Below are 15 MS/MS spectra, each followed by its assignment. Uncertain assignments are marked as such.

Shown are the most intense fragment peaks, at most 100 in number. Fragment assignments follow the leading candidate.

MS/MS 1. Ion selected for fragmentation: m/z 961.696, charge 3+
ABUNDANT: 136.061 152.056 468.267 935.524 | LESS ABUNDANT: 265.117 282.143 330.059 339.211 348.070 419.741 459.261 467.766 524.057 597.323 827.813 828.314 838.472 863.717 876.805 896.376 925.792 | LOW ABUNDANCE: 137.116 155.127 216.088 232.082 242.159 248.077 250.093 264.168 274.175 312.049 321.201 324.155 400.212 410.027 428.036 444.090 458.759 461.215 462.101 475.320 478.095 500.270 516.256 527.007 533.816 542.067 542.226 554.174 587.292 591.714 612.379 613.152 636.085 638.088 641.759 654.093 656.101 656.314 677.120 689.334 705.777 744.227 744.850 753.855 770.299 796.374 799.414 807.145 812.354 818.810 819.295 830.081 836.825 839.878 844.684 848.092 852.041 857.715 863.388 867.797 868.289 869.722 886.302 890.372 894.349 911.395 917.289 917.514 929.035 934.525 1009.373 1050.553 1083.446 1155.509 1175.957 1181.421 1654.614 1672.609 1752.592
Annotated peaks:
ion	m/z
y1	155.127
y2	242.159
y3	339.211
y4	475.320
y5	612.379
y7	838.472
y7²⁺	419.741
y8	935.524
y8²⁺	468.267
y9	1050.553
b2	282.143
b4	516.256
b5	587.292
b9²⁺	554.174
y1-H2O	137.116
y3-H2O	321.201
y8-H2O	917.514
y8-H2O²⁺	459.261
y12-H3PO4²⁺	689.334
y13-H3PO4²⁺	753.855
y15-H3PO4²⁺	839.878
b2-NH3	265.117
b6-H3PO4	656.314
b8-H3PO4	894.349
b9-H3PO4	1009.373
b11-H3PO4	1181.421
b16-H3PO4²⁺	925.792
parent-H3PO4³⁺	929.035
int. R[+10.0083]P	264.168
int. HK[+8.0142]	274.175
int. PPE	324.155
int. PPEH	461.215
int. PEHK[+8.0142]	500.270
int. PPEHK[+8.0142]	597.323
Putative IDs: {"DR[+10.0083]PHAS[+79.9663]GT[+79.9663]DGDES[+79.9663]EEDPPEHK[+8.0142]PSK[+8.0142]": "99%"}
Explained intensity: 49%; From protein: Trimethylguanosine synthase (TGS1, Q96RS0); Protein positions: 400-423; Taxon: Homo sapiens; Residues whose order the peaks leave open: D1-R2, P3-H4, S6-D9, G10-E15, P18-E19

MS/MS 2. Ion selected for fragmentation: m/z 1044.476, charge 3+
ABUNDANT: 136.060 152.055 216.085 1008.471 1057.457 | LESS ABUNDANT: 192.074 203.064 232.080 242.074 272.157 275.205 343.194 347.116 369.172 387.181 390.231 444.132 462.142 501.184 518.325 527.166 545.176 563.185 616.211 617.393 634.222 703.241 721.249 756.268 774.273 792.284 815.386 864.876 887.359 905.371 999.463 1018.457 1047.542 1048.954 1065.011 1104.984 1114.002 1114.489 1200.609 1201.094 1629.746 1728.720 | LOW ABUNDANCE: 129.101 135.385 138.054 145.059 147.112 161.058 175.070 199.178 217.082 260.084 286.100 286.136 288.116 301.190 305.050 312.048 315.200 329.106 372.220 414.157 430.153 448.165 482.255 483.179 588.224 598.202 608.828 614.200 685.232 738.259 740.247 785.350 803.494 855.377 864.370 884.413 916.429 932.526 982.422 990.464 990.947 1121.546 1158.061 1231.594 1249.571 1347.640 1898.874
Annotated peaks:
ion	m/z
y1	147.112
y2	275.205
y3	390.231
y4	518.325
y5	617.393
y7	803.494
y8	932.526
y9	1047.542
y15²⁺	864.370
y19²⁺	1057.457
y20²⁺	1114.002
y23²⁺	1249.571
b2	203.064
b3	260.084
b4	347.116
b5	462.142
b6	563.185
b7	634.222
b8	721.249
b9	792.284
b10	905.371
b11	1018.457
y1-H2O	129.101
y3-H2O	372.220
y11-H3PO4	1231.594
y15-H3PO4	1629.746
y15-H3PO4²⁺	815.386
y15-H2O²⁺	855.377
y17-H3PO4²⁺	916.429
y19-H3PO4²⁺	1008.471
y19-NH3²⁺	1048.954
y20-H3PO4²⁺	1065.011
y20-H2O²⁺	1104.984
y21-H3PO4²⁺	1121.546
y23-H3PO4²⁺	1200.609
b3-H2O	242.074
b4-H2O	329.106
b5-H2O	444.132
b6-H2O	545.176
b7-H2O	616.211
b8-H2O	703.241
b9-H2O	774.273
b10-H2O	887.359
a2	175.070
a11	990.464
int. SG	145.059
int. DT	217.082
int. SAI	272.157
int. PST	286.136
int. DTA	288.116
int. VKD	343.194
int. PSTT	387.181
y15²⁺ 13C	864.876
y20²⁺ 13C	1114.489
y23-H3PO4²⁺ 13C	1201.094
Putative IDs: {"DSGSDTASAIIPSTTPSVDS[+79.9663]DDESVVKDKK": "75%", "DSGSDTASAIIPSTTPS[+79.9663]VDSDDESVVKDKK": "20%"}
From protein: Rab11 family-interacting protein 1 (RAB11FIP1, Q6WKZ4); Protein positions: 183-212; Taxon: Homo sapiens

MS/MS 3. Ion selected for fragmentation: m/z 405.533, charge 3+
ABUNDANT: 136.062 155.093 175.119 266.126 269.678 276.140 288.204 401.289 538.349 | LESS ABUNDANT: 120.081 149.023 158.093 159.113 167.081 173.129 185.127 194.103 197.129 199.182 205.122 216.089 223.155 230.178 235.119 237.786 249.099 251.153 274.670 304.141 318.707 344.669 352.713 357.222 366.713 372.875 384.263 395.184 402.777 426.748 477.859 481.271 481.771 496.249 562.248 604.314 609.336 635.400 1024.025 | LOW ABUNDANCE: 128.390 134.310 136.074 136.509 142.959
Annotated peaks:
ion	m/z
y1	175.119
y2	288.204
y3	401.289
y4	538.349
y4²⁺	269.678
y5	635.400
b2	266.126
y1-NH3	158.093
y3-NH3	384.263
y6-H3PO4²⁺	352.713
b2-NH3	249.099
b3-H2O	395.184
parent-H3PO4³⁺	372.875
int. HI-CO	223.155
int. PH	235.119
int. HI	251.153
int. QF	276.140
immonium F	120.081
Putative IDs: {"HQFS[+79.9663]PHILR": "99%"}
Explained intensity: 55%; From protein: Coiled-coil domain-containing protein 71L (CCDC71L, Q8N9Z2); Protein positions: 86-94; Taxon: Homo sapiens; Residues whose order the peaks leave open: H1-Q2, F3-S4

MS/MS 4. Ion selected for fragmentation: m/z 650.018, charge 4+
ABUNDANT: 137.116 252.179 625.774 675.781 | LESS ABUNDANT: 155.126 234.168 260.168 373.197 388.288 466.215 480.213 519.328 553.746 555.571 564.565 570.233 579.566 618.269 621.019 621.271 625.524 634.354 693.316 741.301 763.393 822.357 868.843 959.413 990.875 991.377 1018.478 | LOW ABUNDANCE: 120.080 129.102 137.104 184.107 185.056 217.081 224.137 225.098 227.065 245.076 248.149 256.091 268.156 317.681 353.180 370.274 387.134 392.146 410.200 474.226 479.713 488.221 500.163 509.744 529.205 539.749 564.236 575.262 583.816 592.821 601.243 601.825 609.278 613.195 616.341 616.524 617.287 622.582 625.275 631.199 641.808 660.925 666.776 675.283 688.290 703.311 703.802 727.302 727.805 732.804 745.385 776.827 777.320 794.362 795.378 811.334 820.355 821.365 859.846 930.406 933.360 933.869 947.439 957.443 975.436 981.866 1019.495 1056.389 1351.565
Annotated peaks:
ion	m/z
y1	155.126
y2	252.179
y3	388.288
y4	519.328
y4²⁺	260.168
y5	634.354
y5²⁺	317.681
y6	763.393
b2	224.137
b3	353.180
b4	410.200
b7	693.316
b8	822.357
b9	959.413
b9²⁺	480.213
b10²⁺	553.746
b11²⁺	618.269
b12²⁺	675.781
b13²⁺	741.301
y1-H2O	137.116
y2-H2O	234.168
y3-H2O	370.274
y5-H2O	616.341
y6-H2O	745.385
y6-H2O²⁺	373.197
y8-H3PO4	947.439
y8-H3PO4²⁺	474.226
y9-H3PO4	1018.478
y9-H3PO4²⁺	509.744
y10-H3PO4²⁺	575.262
b12-H2O²⁺	666.776
b15-H3PO4²⁺	811.334
b16-H3PO4²⁺	868.843
b17-H3PO4²⁺	933.360
b18-H3PO4²⁺	990.875
b19-H3PO4²⁺	1056.389
a8	794.362
parent-H3PO4⁴⁺	625.524
int. ED-CO	217.081
int. ED-H2O	227.065
int. ED	245.076
int. MK[+8.0142]	268.156
int. FED	392.146
int. HFED	529.205
immonium F	120.080
parent-H3PO4⁴⁺ 13C	625.774
a8 13C	795.378
b17-H3PO4²⁺ 13C	933.869
b18-H3PO4²⁺ 13C	991.377
y9-H3PO4 13C	1019.495
Putative IDs: {"GR[+10.0083]EGPGEEHFEDMAS[+79.9663]DEDMK[+8.0142]PK[+8.0142]": "99%"}
Explained intensity: 73%; From protein: AT-rich interactive domain-containing protein 3A (ARID3A, Q99856); Protein positions: 105-126; Taxon: Homo sapiens; Residues whose order the peaks leave open: G1-R2, P5-E7, A14-D16

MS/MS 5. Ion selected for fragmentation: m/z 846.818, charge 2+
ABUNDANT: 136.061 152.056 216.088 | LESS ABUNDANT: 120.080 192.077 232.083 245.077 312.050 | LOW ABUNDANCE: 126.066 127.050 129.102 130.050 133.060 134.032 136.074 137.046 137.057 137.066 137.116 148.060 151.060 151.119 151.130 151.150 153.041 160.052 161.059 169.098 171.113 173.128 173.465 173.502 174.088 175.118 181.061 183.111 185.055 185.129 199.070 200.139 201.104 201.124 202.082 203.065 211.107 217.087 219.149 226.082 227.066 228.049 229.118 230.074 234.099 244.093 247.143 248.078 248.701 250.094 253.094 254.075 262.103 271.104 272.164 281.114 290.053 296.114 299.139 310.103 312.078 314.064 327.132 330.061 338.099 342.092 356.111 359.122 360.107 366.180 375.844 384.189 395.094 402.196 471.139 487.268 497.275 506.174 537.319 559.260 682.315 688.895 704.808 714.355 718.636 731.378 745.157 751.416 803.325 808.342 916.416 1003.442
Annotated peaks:
ion	m/z
y1	148.060
y2	262.103
y4	506.174
b2	202.082
b4	402.196
y1-H2O	130.050
y2-H2O	244.093
y2-NH3	245.077
b2-NH3	185.055
b3-H2O	271.104
b4-H2O	384.189
b5-H2O	497.275
b7-H3PO4	731.378
a2	174.088
immonium F	120.080
Putative IDs: {"NSSLLS[+79.9663]FDNEDENE": "80%", "NSS[+79.9663]LLSFDNEDENE": "10%"}
From protein: Uncharacterized protein KIAA1143 (KIAA1143, Q96AT1); Protein positions: 141-154; Taxon: Homo sapiens

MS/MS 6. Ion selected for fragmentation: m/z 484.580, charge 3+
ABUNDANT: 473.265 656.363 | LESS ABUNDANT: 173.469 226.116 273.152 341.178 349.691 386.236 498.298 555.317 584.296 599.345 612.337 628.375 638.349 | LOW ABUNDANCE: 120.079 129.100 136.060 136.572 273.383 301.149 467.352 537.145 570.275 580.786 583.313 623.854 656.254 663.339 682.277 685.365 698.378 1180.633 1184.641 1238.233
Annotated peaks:
ion	m/z
b4	498.298
b5	599.345
b6	656.363
y1-H2O	129.100
y3-H3PO4	273.152
y4-H3PO4	386.236
y5-H3PO4	473.265
y6-NH3	682.277
y7-H3PO4	698.378
y7-H3PO4²⁺	349.691
b6-H2O	638.349
a6	628.375
int. PQ	226.116
Putative IDs: {"LRLDTGPQSLS[+79.9663]GK": "95%"}
Explained intensity: 59%; From protein: General transcription factor IIF subunit 1 (GTF2F1, P35269); Protein positions: 423-435; Taxon: Homo sapiens; Residues whose order the peaks leave open: L1-D4, P7-K13

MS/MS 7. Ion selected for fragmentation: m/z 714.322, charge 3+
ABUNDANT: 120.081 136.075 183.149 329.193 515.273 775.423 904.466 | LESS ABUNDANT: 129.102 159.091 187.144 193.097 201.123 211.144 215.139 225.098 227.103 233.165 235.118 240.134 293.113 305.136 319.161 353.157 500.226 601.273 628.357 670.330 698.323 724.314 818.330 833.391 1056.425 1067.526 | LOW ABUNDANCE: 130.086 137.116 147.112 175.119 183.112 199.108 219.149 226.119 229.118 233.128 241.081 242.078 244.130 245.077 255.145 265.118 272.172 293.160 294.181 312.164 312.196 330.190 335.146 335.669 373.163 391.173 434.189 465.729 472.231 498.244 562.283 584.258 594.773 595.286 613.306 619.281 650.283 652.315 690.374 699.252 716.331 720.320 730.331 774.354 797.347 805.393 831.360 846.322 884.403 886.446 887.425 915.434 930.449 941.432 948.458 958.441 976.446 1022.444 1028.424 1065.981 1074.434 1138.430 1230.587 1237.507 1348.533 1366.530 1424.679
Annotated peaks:
ion	m/z
y1	175.119
y2	272.172
y3	329.193
y4	515.273
y5	628.357
y6	775.423
y7	904.466
y8	1067.526
y9	1230.587
y11	1424.679
b2	229.118
b9	1074.434
b10	1237.507
b11	1366.530
y2-NH3	255.145
y3-NH3	312.164
y4-NH3	498.244
y7-H2O	886.446
y13-NH3²⁺	831.360
b6-H3PO4	619.281
b6-H2O	699.252
b7-H3PO4	716.331
b9-H3PO4	976.446
b9-H2O	1056.425
b11-H2O	1348.533
a2	201.123
int. HS	225.098
int. PH	235.118
int. YE-CO	265.118
int. YE	293.113
int. PPYYE	650.283
int. PPYYEF	797.347
immonium F	120.081
immonium Y	136.075
immonium W	159.091
y3 13C	330.190
Putative IDs: {"EVPHSS[+79.9663]PPYYEFLWGPR": "75%", "EVPHS[+79.9663]SPPYYEFLWGPR": "20%"}
From protein: Melanoma-associated antigen C2 (MAGEC2, Q9UBF1); Protein positions: 288-304; Taxon: Homo sapiens

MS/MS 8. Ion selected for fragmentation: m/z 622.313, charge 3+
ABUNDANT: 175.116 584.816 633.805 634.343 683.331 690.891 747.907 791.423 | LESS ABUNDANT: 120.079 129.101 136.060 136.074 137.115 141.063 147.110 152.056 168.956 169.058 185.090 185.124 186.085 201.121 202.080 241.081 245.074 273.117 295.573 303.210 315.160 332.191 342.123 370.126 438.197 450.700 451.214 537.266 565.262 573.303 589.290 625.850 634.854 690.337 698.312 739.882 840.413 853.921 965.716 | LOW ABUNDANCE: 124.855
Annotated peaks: none
Putative IDs: no reliable match

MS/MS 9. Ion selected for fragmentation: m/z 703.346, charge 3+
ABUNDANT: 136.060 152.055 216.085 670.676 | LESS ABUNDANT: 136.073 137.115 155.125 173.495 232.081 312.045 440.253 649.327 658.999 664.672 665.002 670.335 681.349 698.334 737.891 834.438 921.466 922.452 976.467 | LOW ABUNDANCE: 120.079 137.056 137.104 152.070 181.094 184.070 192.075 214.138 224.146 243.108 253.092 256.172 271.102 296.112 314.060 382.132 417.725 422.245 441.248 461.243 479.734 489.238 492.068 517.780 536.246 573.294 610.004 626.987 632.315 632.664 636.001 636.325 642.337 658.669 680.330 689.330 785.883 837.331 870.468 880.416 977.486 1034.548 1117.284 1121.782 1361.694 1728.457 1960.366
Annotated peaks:
ion	m/z
y1	155.125
y2	256.172
y4	440.253
y6	698.334
y7	834.438
y7²⁺	417.725
y8	921.466
y8²⁺	461.243
y9	1034.548
y9²⁺	517.780
y12	1361.694
y12²⁺	681.349
y13²⁺	737.891
y15²⁺	870.468
y1-H2O	137.115
y2-NH3²⁺	120.079
y4-H2O	422.245
y6-H2O	680.330
y10-H2O²⁺	573.294
b2-H3PO4	184.070
b3-H3PO4	271.102
b5-H3PO4	536.246
b6-H3PO4	649.327
b9-H3PO4	976.467
b14-H3PO4²⁺	785.883
parent-H3PO4³⁺	670.676
int. SK[+8.0142]	224.146
b9-H3PO4 13C	977.486
Putative IDs: {"NS[+79.9663]SEK[+8.0142]LPTELSK[+8.0142]EEPSTK[+8.0142]": "75%", "NSS[+79.9663]EK[+8.0142]LPTELSK[+8.0142]EEPSTK[+8.0142]": "25%"}
From protein: Coilin (COIL, P38432); Protein positions: 270-287; Taxon: Homo sapiens

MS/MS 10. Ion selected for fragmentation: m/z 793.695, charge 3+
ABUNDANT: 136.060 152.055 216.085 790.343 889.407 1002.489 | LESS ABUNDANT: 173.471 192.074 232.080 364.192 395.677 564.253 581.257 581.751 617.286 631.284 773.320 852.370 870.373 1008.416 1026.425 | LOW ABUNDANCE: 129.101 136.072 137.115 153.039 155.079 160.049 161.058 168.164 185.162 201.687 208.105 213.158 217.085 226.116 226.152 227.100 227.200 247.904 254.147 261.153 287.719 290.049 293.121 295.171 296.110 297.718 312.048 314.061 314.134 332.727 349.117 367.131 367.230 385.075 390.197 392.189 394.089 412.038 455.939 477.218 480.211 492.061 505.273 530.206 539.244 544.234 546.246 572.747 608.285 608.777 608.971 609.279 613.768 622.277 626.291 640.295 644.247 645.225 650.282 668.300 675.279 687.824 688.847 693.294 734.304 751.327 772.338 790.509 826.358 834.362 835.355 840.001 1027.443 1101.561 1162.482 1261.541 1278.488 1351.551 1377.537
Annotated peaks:
ion	m/z
y2	261.153
y3	390.197
y4	477.218
y5	564.253
y6	693.294
y7	790.343
y7²⁺	395.677
y8	889.407
y9	1002.489
y10	1101.561
b3	367.131
b4	480.211
b5	581.257
b6	668.300
b8	870.373
b12	1278.488
b13	1377.537
y1-H2O	129.101
y5-H2O	546.246
y6-H2O	675.279
y7-H2O	772.338
y7-NH3	773.320
b3-H2O	349.117
b6-H2O	650.282
b7-H2O	751.327
b8-H2O	852.370
b10-H3PO4	1026.425
b13-H3PO4²⁺	640.295
b16-NH3²⁺	835.355
int. PGV	254.147
int. PES	314.134
int. PGVI	367.230
int. PESSE	530.206
int. PESSEN	644.247
b10-H3PO4 13C	1027.443
Putative IDs: {"NDHLTSTTSS[+79.9663]PGVIVPESSENK": "80%", "NDHLTSTTS[+79.9663]SPGVIVPESSENK": "15%"}
From protein: Geminin (GMNN, O75496); Protein positions: 55-76; Taxon: Homo sapiens

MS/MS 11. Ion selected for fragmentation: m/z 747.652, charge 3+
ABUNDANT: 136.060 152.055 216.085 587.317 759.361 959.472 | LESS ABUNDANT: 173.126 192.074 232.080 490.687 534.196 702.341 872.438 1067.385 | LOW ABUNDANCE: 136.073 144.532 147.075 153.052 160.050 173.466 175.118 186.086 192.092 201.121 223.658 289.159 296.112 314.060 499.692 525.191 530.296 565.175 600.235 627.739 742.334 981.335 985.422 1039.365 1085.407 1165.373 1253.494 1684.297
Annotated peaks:
ion	m/z
y1	175.118
y2	289.159
y4	530.296
y5	587.317
y6	702.341
y7	759.361
y8	872.438
y9	959.472
y7-NH3	742.334
b11-H3PO4²⁺	499.692
b12-H3PO4	1085.407
b12-H2O	1165.373
a2	147.075
int. SL-CO	173.126
int. GQ	186.086
int. SL	201.121
Putative IDs: {"SSGGSEHS[+79.9663]TEGSVSLGDGQLNR": "30%", "SSGGS[+79.9663]EHSTEGSVSLGDGQLNR": "20%", "SSGGSEHST[+79.9663]EGSVSLGDGQLNR": "15%", "S[+79.9663]SGGSEHSTEGSVSLGDGQLNR": "15%", "anything else": "20%"}

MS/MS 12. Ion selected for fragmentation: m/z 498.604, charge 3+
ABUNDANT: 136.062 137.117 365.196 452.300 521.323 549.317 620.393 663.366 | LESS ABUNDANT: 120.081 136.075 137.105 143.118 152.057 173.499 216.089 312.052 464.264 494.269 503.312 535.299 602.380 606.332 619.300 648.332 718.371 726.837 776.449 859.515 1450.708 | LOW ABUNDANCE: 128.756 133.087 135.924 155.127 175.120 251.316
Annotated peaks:
ion	m/z
y1	155.127
y4	452.300
y5	619.300
y6	718.371
b3	365.196
b4	464.264
b5	535.299
b6	606.332
b7	663.366
b8	776.449
y1-H2O	137.117
y5-H3PO4	521.323
y6-H3PO4	620.393
Putative IDs: {"LNHVAAGLVS[+79.9663]PSLK[+8.0142]": "95%"}
Explained intensity: 53%; From protein: Serine/arginine-rich splicing factor 11 (SRSF11, Q05519); Protein positions: 198-211; Taxon: Homo sapiens; Residues whose order the peaks leave open: L1-H3, P11-L13

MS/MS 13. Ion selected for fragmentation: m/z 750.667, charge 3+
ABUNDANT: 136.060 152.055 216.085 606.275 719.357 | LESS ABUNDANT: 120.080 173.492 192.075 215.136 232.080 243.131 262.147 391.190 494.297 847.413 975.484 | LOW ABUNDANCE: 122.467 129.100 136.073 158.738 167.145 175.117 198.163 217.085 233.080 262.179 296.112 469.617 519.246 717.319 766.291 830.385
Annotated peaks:
ion	m/z
y1	175.117
y2	262.147
y3	391.190
y4	519.246
y5	606.275
y6	719.357
y7	847.413
y8	975.484
b2	243.131
y7-NH3	830.385
b13-H3PO4²⁺	717.319
a2	215.136
Putative IDs: {"LESAIHS[+79.9663]PMNDQQISQESR": "80%", "LES[+79.9663]AIHSPMNDQQISQESR": "15%"}
From protein: Retroelement silencing factor 1 (RESF1, Q9HCM1); Protein positions: 862-880; Taxon: Homo sapiens

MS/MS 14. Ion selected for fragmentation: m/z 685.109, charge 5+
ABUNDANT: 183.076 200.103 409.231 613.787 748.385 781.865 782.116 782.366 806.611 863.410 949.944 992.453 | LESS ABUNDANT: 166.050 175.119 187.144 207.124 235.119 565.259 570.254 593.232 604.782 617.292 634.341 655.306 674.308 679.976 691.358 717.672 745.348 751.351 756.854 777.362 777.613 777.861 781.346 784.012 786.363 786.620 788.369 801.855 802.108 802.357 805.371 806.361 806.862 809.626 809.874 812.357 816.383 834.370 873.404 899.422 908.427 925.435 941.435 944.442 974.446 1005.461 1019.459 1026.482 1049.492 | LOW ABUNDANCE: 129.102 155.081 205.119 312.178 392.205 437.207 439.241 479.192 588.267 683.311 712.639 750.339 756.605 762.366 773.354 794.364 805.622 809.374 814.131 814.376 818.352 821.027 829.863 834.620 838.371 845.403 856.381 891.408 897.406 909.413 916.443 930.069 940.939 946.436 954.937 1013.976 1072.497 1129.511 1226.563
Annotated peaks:
ion	m/z
y1	175.119
y2	312.178
y3	409.231
y3²⁺	205.119
y5	634.341
y6	691.358
y7	748.385
y8	863.410
y9	992.453
y10	1129.511
y10²⁺	565.259
y11	1226.563
y11²⁺	613.787
y15³⁺	588.267
y18³⁺	712.639
y20³⁺	784.012
b2	200.103
b7	816.383
b8	873.404
b8²⁺	437.207
b9	944.442
b10	1072.497
b16²⁺	908.427
b25³⁺	930.069
y3-NH3	392.205
y8-H2O	845.403
y9-H2O	974.446
y11-H2O²⁺	604.782
y12-H3PO4²⁺	655.306
y17-H3PO4²⁺	954.937
y18-H3PO4²⁺	1019.459
b2-NH3	183.076
b8-NH3	856.381
b16-H2O²⁺	899.422
b19-H3PO4²⁺	1049.492
a9	916.443
int. GP	155.081
int. PH-CO	207.124
int. PH	235.119
int. PHED	479.192
int. PHEDGG	593.232
Putative IDs: {"AQTTREEGAQTLEEDRAQT[+79.9663]PHEDGGPQPHR": "98%"}
Explained intensity: 47%; From protein: E3 ubiquitin-protein ligase TRIM56 (TRIM56, Q9BRZ2); Protein positions: 424-453; Taxon: Homo sapiens; Residues whose order the peaks leave open: A1-Q2, T3-E7, T11-L12, E13-D15, A17-T19, P26-Q27

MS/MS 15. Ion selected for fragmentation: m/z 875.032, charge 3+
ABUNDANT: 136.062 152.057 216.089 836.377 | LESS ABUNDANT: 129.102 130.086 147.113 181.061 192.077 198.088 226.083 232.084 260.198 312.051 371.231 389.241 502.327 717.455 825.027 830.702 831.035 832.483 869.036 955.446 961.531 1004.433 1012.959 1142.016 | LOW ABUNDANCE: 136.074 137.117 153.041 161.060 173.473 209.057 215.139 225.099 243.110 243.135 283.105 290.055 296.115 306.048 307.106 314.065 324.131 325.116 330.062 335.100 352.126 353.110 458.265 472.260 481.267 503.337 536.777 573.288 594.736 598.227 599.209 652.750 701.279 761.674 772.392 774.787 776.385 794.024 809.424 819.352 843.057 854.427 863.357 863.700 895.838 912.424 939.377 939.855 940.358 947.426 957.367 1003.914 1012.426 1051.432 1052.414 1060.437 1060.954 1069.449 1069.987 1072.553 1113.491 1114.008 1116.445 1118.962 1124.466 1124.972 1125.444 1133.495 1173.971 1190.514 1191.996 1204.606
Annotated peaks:
ion	m/z
y1	147.113
y2	260.198
y3	389.241
y4	502.327
y6	717.455
y7	832.483
y8	961.531
y8²⁺	481.267
y10	1204.606
y16²⁺	1004.433
y18²⁺	1118.962
b2	243.110
y1-H2O	129.102
y1-NH3	130.086
y3-H2O	371.231
y8-H2O²⁺	472.260
y9-H2O	1072.553
y9-H2O²⁺	536.777
y16-H3PO4²⁺	955.446
y17-H3PO4²⁺	1012.959
y18-H3PO4²⁺	1069.987
y19-H3PO4²⁺	1113.491
y20-H3PO4²⁺	1142.016
b2-H2O	225.099
b2-NH3	226.083
b3-NH3	283.105
b6-H2O	598.227
b6-NH3	599.209
b9-NH3	957.367
parent-H2O³⁺	869.036
int. SKIE	458.265
immonium Y	136.074
y4 13C	503.337
y19-H3PO4²⁺ 13C	1114.008
Putative IDs: {"QNGSNDSDRYS[+79.9663]DNEEDSKIELK": "90%", "QNGSNDS[+79.9663]DRYSDNEEDSKIELK": "10%"}
Explained intensity: 35%; From protein: Lamina-associated polypeptide 2, isoforms beta/gamma (TMPO, P42167); Protein positions: 174-195; Taxon: Homo sapiens; Residues whose order the peaks leave open: Q1-N2, G3-S4, N5-D6, S7-D12, N13-E14, S17-K18

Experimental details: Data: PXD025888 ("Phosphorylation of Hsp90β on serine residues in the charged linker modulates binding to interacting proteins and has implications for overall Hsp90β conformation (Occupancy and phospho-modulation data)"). Organism(s): Homo sapiens. Which instrument? Orbitrap Fusion.